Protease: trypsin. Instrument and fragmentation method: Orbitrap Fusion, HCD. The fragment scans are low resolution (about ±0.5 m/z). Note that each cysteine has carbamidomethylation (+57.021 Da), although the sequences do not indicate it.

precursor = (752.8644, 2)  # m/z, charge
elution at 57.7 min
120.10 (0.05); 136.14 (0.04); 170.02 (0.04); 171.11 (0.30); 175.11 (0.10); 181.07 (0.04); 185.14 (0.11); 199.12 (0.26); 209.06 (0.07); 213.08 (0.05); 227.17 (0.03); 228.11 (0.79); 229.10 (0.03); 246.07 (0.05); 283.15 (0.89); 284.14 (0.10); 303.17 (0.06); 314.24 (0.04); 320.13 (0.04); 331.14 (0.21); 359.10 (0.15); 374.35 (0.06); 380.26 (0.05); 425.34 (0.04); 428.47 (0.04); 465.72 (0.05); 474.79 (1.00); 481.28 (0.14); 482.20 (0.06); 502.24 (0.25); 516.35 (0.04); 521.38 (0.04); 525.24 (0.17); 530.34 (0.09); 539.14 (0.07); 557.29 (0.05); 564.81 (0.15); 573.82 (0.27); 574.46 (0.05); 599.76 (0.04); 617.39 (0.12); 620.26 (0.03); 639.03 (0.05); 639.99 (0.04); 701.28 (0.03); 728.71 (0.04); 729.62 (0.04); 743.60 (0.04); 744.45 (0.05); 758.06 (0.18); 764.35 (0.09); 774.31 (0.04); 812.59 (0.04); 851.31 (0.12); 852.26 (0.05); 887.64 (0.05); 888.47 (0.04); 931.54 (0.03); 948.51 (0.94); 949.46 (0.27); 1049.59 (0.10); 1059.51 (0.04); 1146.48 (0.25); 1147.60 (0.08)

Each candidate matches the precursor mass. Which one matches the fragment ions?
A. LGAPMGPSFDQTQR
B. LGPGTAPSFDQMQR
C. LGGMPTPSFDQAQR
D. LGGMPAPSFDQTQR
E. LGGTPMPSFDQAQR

Option C, LGGMPTPSFDQAQR. b and y ions that find a matching peak: 3 for A, 3 for B, 19 for C, 10 for D and 14 for E.

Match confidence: confident
Annotated peaks: F immonium 120.10 | b2 171.11 | y1 175.11 | b3 228.11 | y2 303.17 | a4 331.14 | b4 359.10 | y3 374.35 | y8²⁺ 474.79 | y4 502.24 | y9²⁺ 525.24 | b6-H2O 539.14 | b6 557.29 | y10-H2O²⁺ 564.81 | y10²⁺ 573.82 | y5 617.39 | y6 764.35 | y7 851.31 | y7+i 852.26 | y8-NH3 931.54 | y8 948.51 | y8+i 949.46 | y9 1049.59 | y10 1146.48 | y10+i 1147.60